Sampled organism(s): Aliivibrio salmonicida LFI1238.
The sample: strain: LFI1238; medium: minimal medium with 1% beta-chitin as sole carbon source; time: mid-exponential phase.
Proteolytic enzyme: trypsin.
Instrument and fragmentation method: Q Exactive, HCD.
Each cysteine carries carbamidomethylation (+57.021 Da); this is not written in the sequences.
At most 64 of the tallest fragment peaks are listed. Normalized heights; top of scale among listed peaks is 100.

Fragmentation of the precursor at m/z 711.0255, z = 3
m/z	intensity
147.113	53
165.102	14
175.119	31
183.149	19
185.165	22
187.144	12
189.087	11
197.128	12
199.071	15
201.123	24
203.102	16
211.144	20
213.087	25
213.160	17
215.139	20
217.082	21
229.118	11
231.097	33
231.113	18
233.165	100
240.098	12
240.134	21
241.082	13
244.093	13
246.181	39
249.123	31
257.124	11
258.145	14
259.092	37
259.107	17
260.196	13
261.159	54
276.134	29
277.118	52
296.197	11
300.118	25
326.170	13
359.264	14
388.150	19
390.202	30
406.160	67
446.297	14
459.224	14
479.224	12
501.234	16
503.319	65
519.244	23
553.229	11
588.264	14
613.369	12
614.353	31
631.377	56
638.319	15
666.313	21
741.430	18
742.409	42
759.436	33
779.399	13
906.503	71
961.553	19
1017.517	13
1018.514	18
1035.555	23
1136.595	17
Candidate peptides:
* LFEEFLSETEFQQGSIVK [99%]
Matched intensity: 81% | Backbone bonds with an ion: 15 of 17 | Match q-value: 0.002 | Source protein: 30S ribosomal protein S1 (rpsA, B6EIY0) | Location: 8-25 | Taxon: Aliivibrio salmonicida
Explained peaks: {"y1": 147.11, "internal IV-CO": 185.17, "internal SE-CO": 189.09, "internal SE-H2O": 199.07, "internal LS": 201.12, "internal ET-CO": 203.10, "internal ET-H2O": 213.09, "internal IV": 213.16, "y4-NH3 2+": 215.14, "internal SE": 217.08, "internal ET": 231.10, "a2": 233.17, "internal GSI-H2O": 240.13, "internal EE-H2O": 241.08, "y2": 246.18, "internal FE-CO": 249.12, "internal QQ": 257.12, "internal GSI": 258.15, "internal EE": 259.09, "internal FE-H2O": 259.11, "b2": 261.16, "internal FQ": 276.13, "internal FE": 277.12, "y3": 359.26, "internal FEE-H2O": 388.15, "b3": 390.20, "internal FEE": 406.16, "y4": 446.30, "b4-H2O": 501.23, "y5": 503.32, "b4": 519.24, "internal FEEF": 553.23, "y6-H2O": 613.37, "y6-NH3": 614.35, "y6": 631.38, "a5": 638.32, "b5": 666.31, "y7-H2O": 741.43, "y7-NH3": 742.41, "y7": 759.44, "b6": 779.40, "y8": 906.50, "y9-NH3": 1018.51, "y9": 1035.56, "y10": 1136.60}